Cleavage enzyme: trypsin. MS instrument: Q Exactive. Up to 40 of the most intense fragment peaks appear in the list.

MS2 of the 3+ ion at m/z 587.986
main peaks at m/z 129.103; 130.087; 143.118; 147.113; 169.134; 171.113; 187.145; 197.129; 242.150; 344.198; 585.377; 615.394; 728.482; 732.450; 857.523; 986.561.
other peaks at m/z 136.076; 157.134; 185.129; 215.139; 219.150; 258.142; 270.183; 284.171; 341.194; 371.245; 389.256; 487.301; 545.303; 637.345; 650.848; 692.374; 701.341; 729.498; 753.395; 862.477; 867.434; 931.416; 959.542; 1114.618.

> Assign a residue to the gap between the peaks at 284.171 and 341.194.
A gap of 57.023 fits glycine (G), residue mass 57.021.

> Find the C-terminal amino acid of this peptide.
Lysine, symbol K.

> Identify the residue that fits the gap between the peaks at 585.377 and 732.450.
The observed gap, 147.073, agrees with the residue mass of phenylalanine (F), 147.068.

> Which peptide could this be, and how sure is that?
KFIPVFVTENM[Oxidation]VGHK - very high

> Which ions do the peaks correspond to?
{"y1": 147.113, "y2": 284.171, "y3": 341.194, "y6": 701.341, "b3": 389.256, "b5": 585.377, "b6": 732.450, "y1-18": 129.103, "y1-17": 130.087, "y6-64": 637.345, "y8-64": 867.434, "b3-18": 371.245, "internal PVF": 344.198}

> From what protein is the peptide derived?
Small ribosomal subunit protein uS19 (rpsS, A0A0K2G9L0), residues 56 to 70.

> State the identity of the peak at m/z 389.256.
Ion b3 is the peak at m/z 389.256: the first 3 residues (KFI), charge 1+.

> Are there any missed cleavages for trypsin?
The sequence shows 1: after K1.

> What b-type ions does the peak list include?
b3, b5 and b6.